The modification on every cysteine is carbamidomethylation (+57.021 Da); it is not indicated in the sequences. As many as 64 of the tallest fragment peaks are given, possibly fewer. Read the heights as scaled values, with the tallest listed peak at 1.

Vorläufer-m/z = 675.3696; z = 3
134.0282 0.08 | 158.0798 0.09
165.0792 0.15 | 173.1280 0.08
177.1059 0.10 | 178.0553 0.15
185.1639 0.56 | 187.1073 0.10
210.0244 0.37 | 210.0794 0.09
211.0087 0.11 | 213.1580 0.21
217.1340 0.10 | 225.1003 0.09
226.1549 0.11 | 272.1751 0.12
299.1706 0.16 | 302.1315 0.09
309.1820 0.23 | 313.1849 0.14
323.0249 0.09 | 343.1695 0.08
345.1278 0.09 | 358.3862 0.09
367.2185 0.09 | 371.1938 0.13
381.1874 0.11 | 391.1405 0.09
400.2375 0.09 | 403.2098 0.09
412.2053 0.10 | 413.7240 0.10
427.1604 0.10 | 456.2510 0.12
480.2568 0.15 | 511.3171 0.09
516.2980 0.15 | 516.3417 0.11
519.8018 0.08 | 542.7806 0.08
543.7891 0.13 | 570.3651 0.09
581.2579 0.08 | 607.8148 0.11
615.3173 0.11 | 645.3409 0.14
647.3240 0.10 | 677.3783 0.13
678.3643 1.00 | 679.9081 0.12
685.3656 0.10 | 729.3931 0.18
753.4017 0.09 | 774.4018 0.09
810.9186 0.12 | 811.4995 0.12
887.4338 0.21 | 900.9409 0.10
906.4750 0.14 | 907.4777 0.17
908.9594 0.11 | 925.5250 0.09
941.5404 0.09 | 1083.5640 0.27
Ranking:
1) VLPSKTAIMPVNQELMPR: 0.99
Mods: none
Precursor error: -4.4 ppm
Intensity explained: 27%
Bonds covered: 9 of 17
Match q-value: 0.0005
Species: Chlamydomonas reinhardtii
Stretches of unproven order: V1-L2, P3-I8, N12-Q13, P17-R18
Annotation:
134.0282 0.08 [?] | 158.0798 0.09 [?]
165.0792 0.15 [?] | 173.1280 0.08 [?]
177.1059 0.10 [?] | 178.0553 0.15 [?]
185.1639 0.56 [a2] | 187.1073 0.10 [?]
210.0244 0.37 [?] | 210.0794 0.09 [?]
211.0087 0.11 [?] | 213.1580 0.21 [b2]
217.1340 0.10 [?] | 225.1003 0.09 [?]
226.1549 0.11 [?] | 272.1751 0.12 [y2]
299.1706 0.16 [?] | 302.1315 0.09 [?]
309.1820 0.23 [?] | 313.1849 0.14 [int(PSK)]
323.0249 0.09 [?] | 343.1695 0.08 [?]
345.1278 0.09 [?] | 358.3862 0.09 [?]
367.2185 0.09 [?] | 371.1938 0.13 [int(QEL)]
381.1874 0.11 [?] | 391.1405 0.09 [?]
400.2375 0.09 [?] | 403.2098 0.09 [y3]
412.2053 0.10 [?] | 413.7240 0.10 [?]
427.1604 0.10 [?] | 456.2510 0.12 [?]
480.2568 0.15 [?] | 511.3171 0.09 [?]
516.2980 0.15 [y4] | 516.3417 0.11 [?]
519.8018 0.08 [b10^2] | 542.7806 0.08 [?]
543.7891 0.13 [?] | 570.3651 0.09 [?]
581.2579 0.08 [?] | 607.8148 0.11 [y10^2]
615.3173 0.11 [?] | 645.3409 0.14 [y5]
647.3240 0.10 [?] | 677.3783 0.13 [?]
678.3643 1.00 [?] | 679.9081 0.12 [?]
685.3656 0.10 [?] | 729.3931 0.18 [?]
753.4017 0.09 [?] | 774.4018 0.09 [?]
810.9186 0.12 [?] | 811.4995 0.12 [?]
887.4338 0.21 [y7] | 900.9409 0.10 [?]
906.4750 0.14 [y16^2] | 907.4777 0.17 [?]
908.9594 0.11 [?] | 925.5250 0.09 [?]
941.5404 0.09 [b9] | 1083.5640 0.27 [y9]

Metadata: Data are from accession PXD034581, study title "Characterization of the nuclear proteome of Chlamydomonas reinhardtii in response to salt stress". Organism: Chlamydomonas reinhardtii. Experimental condition: strain: CC-503 cw92 mt+; material: cells; extract: nuclear proteins; medium: TAP medium; time: 24 h. Digestion of the proteins employed trypsin. Mass spectrometer: maXis.